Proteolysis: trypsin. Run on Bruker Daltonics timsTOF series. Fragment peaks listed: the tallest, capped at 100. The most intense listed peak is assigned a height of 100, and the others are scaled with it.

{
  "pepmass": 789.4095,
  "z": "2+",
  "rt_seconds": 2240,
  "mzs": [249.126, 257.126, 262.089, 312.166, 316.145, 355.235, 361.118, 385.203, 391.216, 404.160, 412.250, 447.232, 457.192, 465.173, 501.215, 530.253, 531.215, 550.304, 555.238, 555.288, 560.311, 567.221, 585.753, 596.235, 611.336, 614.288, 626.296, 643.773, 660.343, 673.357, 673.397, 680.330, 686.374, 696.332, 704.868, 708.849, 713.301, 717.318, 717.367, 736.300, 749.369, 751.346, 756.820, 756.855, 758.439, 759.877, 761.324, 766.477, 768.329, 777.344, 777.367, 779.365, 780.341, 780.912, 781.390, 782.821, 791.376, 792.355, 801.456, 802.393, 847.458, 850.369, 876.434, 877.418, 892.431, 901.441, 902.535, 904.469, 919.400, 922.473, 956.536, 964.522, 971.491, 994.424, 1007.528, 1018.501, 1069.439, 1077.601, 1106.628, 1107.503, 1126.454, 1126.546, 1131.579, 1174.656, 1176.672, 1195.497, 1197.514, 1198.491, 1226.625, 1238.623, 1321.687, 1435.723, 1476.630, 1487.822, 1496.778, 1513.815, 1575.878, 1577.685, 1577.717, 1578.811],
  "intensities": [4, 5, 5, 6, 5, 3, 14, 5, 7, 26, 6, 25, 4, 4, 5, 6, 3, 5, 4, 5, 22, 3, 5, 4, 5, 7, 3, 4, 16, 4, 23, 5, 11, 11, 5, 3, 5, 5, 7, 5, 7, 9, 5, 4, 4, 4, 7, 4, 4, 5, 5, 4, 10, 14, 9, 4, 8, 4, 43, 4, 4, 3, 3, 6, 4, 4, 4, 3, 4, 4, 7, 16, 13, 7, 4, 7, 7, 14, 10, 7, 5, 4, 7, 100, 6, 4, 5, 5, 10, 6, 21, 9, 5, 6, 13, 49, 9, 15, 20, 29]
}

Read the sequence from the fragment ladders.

The neutral mass of the precursor (m/z 789.4095, 2+) is 1576.804 Da.

y series | from C-terminus | start H2O + H+ (19.018):
y? 447.232: +428.214 = a gap, not read here
y? 560.311: +113.079 = L/I
y? 673.397: +113.086 = L/I
y? 801.456: +128.059 = Q
y? 964.522: +163.066 = Y
y? 1077.601: +113.079 = L/I
y? 1174.656: +97.055 = P
y? 1321.687: +147.031 = M(+15.99)
y? 1435.723: +114.036 = N
The gap from the last y ion to the whole peptide (MH+) is 142.09, which corresponds to perhaps A + A

b series, N-terminal residue first, counted from a proton (1.007):
b? 257.126: +256.119 = perhaps Q + Q
b? 404.160: +147.034 = M(+15.99)
b? 501.215: +97.055 = P
b? 614.288: +113.073 = L/I
b? 777.367: +163.079 = Y
b? 1018.501: +241.134 = a gap consistent with L/I + Q
b? 1131.579: +113.078 = L/I
Last b ion to MH+ minus water: 428.22 = a gap, not read here

From these steps alone: [gap 142.09]NM(+15.99)PLYQLL[gap 428.214]. I and L are not distinguished.

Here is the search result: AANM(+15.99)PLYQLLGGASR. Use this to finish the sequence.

142.09: AA, 142.074 by calculation
428.214: GGASR, 428.213 by calculation
Calculated mass 1576.803 Da; observed 1576.804 Da.

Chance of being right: 0.99
Peak annotations:
257.13: b3
355.24: internal QLL
404.16: b4
447.23: y5
501.22: b5
560.31: y6
614.29: b6
673.40: y7
749.37: a7
777.37: b7
801.46: y8
964.52: y9
1018.50: b9
1077.60: y10
1131.58: b10
1174.66: y11
1321.69: y12
1435.72: y13